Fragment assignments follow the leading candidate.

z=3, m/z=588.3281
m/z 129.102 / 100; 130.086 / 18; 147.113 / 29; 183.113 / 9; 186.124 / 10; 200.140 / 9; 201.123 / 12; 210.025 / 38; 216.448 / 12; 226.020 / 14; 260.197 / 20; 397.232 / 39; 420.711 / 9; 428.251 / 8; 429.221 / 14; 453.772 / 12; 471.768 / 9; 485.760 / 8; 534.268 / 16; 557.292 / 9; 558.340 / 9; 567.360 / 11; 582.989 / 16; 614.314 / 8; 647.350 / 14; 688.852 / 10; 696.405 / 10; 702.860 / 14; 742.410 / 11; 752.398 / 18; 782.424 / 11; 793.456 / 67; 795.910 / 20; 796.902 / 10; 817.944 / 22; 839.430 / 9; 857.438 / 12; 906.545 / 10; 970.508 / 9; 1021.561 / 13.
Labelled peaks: y1-H2O 129.10 | y1-NH3 130.09 | y1 147.11 | b2-NH3 183.11 | int GK 186.12 | b2 200.14 | y2 260.20 | y7++ 397.23 | b8-NH3++ 420.71 | b4 428.25 | b8++ 429.22 | y8++ 453.77 | b9++ 485.76 | int PEHAV 534.27 | b5 557.29 | y5 567.36 | b6 614.31 | int PEHAVL 647.35 | y6 696.41 | b13++ 702.86 | b7 742.41 | b14++ 752.40 | y14++ 782.42 | y7 793.46 | y15++ 817.94 | b8-H2O 839.43 | b8 857.44 | y8 906.55 | b9 970.51 | y9 1021.56
Likeliest peptide: KAEVEGKDLPEHAVLK [99%]
Mods: none; Precursor mass error: -0.0 ppm; Matched intensity: 79%; Bonds covered: 13 of 15; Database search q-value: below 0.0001; Protein's organism: Homo sapiens; Neutral mass: 1761.962 Da; Residues whose order the peaks leave open: E3-V4, H12-A13

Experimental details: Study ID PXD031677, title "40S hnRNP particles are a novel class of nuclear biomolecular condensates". Material from Homo sapiens was analysed. Proteolysis was carried out with trypsin.